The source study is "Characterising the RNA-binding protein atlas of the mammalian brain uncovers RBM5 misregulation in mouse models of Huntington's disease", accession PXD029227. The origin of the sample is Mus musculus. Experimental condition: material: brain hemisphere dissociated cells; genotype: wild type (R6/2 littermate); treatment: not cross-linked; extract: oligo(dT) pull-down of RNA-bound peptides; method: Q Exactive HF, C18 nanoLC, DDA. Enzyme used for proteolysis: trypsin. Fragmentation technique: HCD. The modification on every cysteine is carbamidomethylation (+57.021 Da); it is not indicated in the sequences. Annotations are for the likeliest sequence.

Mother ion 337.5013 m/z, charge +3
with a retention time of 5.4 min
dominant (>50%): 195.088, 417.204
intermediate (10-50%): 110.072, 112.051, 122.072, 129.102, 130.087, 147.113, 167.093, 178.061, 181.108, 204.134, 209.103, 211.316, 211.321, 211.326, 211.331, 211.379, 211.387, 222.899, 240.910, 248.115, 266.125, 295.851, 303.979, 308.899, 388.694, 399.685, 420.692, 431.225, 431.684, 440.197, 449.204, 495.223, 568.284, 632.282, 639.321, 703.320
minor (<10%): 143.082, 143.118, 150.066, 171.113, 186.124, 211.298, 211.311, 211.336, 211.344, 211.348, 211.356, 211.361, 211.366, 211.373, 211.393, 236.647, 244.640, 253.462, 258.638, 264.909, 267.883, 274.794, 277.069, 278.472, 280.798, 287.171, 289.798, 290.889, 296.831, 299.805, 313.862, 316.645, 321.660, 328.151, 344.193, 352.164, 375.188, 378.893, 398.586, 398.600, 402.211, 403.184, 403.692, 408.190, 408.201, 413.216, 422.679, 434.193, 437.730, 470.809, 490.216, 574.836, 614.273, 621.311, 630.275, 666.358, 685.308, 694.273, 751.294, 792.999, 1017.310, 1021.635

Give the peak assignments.
147.113 y1 +K | 204.134 y2 +G | 408.190 y4 +GM(+15.99) | 495.223 y5 +S | 248.115 y5(2+) | 632.282 y6 +H | 316.645 y6(2+) | 703.320 y7 +A | 352.164 y7(2+) | 420.692 y8(2+) +H | 280.798 y8(3+) | 449.204 y9(2+) +G | 299.805 y9(3+) | 171.113 b2 +IG | 258.638 b5(2+) +HAH | 129.102 y1-18 | 130.087 y1-17 | 186.124 y2-18 | 287.171 y3-64 | 344.193 y4-64 | 431.225 y5-64 | 568.284 y6-64 | 614.273 y6-18 | 639.321 y7-64 | 685.308 y7-18 | 388.694 y8-64(2+) | 417.204 y9-64(2+) | 440.197 y9-18(2+) | 321.660 b7-18(2+) | 143.118 a2 | 266.125 internal GHA | 403.184 internal GHAH | 110.072 imm. H

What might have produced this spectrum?
#1 IGHAHSGM(+15.99)GK, probability 0.99